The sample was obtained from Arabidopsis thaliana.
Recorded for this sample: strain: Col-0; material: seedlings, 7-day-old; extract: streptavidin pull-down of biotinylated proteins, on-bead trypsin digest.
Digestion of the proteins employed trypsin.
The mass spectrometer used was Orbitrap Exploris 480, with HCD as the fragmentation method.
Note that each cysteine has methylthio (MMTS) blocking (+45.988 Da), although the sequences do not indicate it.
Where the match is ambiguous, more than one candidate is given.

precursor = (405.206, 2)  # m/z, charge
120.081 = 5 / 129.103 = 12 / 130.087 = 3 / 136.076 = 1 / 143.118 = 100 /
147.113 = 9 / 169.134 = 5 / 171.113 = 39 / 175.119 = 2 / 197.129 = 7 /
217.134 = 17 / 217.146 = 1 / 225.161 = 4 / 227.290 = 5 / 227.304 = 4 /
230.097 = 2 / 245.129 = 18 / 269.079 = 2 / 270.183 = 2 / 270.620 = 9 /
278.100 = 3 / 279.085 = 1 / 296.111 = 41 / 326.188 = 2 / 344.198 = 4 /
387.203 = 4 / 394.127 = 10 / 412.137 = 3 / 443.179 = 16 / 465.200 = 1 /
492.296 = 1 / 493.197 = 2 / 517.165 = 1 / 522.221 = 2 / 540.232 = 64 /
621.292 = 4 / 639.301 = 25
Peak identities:
y1 +K 147.113
y2 +C 296.111
y3 +F 443.179
y4 +P 540.232
y4^2+ 270.620
y5 +V 639.301
b2 +GI 171.113
b3 +V 270.183
y1-18 129.103
y1-17 130.087
y2-18 278.100
y2-17 279.085
y4-18 522.221
a2 143.118
int VP-28 169.134
int VP 197.129
int PF-28 217.134
int PF 245.129
int VPF 344.198
int PFC 394.127
int VPFC 493.197
Imm-F 120.081
Peptide candidates:
1. GIVPFCK (prob. 99%)
Modifications: only the fixed ones | Molecular formula: C37H60N8O8S2 | Calculated monoisotopic mass: 808.3976 Da | Share of listed intensity explained: 92% | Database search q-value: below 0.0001 | Neutral mass: 808.397 Da